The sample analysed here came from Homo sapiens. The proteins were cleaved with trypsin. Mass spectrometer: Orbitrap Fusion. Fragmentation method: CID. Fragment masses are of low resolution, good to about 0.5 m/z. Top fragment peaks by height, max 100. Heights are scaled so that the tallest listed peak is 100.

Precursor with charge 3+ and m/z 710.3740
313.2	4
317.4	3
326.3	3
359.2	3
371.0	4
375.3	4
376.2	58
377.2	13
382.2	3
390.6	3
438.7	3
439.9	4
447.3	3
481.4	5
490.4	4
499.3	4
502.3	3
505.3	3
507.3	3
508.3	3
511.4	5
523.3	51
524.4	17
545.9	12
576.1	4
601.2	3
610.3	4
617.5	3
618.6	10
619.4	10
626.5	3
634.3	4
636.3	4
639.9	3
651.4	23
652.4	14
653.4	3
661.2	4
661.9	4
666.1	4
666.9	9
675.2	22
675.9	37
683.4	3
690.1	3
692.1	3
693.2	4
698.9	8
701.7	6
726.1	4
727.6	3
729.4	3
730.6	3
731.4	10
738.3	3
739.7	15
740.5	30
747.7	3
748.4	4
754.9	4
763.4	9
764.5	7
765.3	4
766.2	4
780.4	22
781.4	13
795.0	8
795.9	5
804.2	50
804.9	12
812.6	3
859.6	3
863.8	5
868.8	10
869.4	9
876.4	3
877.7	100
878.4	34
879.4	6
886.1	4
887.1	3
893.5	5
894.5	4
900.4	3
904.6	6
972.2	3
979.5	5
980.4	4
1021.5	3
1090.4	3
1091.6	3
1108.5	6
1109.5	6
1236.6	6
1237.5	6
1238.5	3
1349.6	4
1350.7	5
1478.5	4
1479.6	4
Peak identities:
y1-NH3: 359.2
y1: 376.2
y1 isotope: 377.2
y2-H2O: 505.3
b5: 507.3
y2: 523.3
y2 isotope: 524.4
b10-H2O^2+: 545.9
b11^2+: 618.6
y8^2+: 626.5
y3-NH3: 634.3
b6: 636.3
y3: 651.4
b12^2+: 675.2
b13^2+: 739.7
y4-NH3: 763.4
y4: 780.4
y4 isotope: 781.4
b14-H2O^2+: 795.0
b14^2+: 804.2
b15-H2O^2+ or b15-NH3^2+: 868.8
y5-NH3: 876.4
b15^2+: 877.7
b8: 878.4
b8 isotope: 879.4
y5: 893.5
b9: 979.5
y6: 1021.5
b10: 1108.5
b11: 1236.6
b11 isotope: 1237.5
b12: 1349.6
Interpretation: HAQAVEELTEQLEQFK(+229.16)
ID confidence: secure
Elemental formula: C91[13C]4H150N23[15N]O31 | Theoretical neutral mass: 2128.1003 Da | Intensity explained: 60% | Protein match: Myosin-11 (MYH11, P35749) | Location: 1201-1216 | Species: Homo sapiens | Precursor neutral mass: 2128.100 Da